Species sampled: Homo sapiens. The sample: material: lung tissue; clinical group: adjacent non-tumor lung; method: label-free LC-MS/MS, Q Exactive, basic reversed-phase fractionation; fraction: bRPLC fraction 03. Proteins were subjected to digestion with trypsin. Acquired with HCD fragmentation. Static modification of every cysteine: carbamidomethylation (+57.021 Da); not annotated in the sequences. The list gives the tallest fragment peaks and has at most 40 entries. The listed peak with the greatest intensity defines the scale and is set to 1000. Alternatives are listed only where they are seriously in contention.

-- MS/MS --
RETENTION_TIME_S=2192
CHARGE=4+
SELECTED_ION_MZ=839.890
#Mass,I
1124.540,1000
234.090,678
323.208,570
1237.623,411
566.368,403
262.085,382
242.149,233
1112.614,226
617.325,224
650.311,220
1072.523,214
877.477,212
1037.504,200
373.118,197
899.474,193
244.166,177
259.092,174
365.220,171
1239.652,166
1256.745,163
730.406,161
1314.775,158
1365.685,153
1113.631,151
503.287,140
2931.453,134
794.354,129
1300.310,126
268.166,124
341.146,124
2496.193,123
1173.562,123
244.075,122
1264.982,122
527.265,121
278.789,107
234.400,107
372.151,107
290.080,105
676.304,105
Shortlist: {"CTESEEEEVTKGKENQLQLSCFINQEVK": "90%"}
Formula: C139H226N38O54S2
Monoisotopic mass: 3355.5548 Da
Protein: Ubiquitin carboxyl-terminal hydrolase 14 (USP14, P54578)
Residues: 257-284
Taxon: Homo sapiens
Stretches of unproven order: C1-T2, E3-L17, Q25-K28
Fragment ions: [(234.090, "a2+"), (242.149, "internal-QL"), (244.075, "b2-H2O+"), (259.092, "internal-EE"), (262.085, "b2+"), (372.151, "internal-ENQ"), (373.118, "b3-H2O+"), (503.287, "y4+"), (617.325, "y5+"), (730.406, "y6+"), (877.477, "y7+"), (1037.504, "y8+"), (1124.540, "y9+"), (1237.623, "y10+"), (1365.685, "y11+")]